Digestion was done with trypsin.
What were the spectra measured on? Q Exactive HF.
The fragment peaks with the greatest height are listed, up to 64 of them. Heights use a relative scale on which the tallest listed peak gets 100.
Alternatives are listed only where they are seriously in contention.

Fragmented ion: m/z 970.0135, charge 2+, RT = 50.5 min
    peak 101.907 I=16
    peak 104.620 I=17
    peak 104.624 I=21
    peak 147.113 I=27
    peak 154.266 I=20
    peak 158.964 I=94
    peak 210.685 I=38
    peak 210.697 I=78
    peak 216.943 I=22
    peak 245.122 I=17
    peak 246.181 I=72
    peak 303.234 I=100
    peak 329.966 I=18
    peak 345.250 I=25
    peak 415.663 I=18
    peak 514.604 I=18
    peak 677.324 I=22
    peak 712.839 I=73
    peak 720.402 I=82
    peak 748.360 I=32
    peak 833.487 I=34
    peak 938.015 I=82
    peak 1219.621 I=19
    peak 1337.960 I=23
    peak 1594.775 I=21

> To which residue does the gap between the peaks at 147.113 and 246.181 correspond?
The peaks are 99.068 apart, matching valine (V) with residue mass 99.068.

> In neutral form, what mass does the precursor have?
The m/z less the proton mass (1.00728), all multiplied by 2, is 1938.012 Da.

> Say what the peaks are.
{"y1 +K": 147.11, "y2 +V": 246.18, "y3 +V": 345.25, "y11": 1219.62, "b6": 720.40, "b7 +I": 833.49, "b11²⁺": 677.32, "b12²⁺ +A": 712.84, "b13²⁺ +A": 748.36, "b14 +V": 1594.78, "p-CH4SO²⁺": 938.02}

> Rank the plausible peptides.
LQVEHLIEM[Oxidation]EDAAVVVK (firm)

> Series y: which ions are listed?
y1, y2, y3 and y11.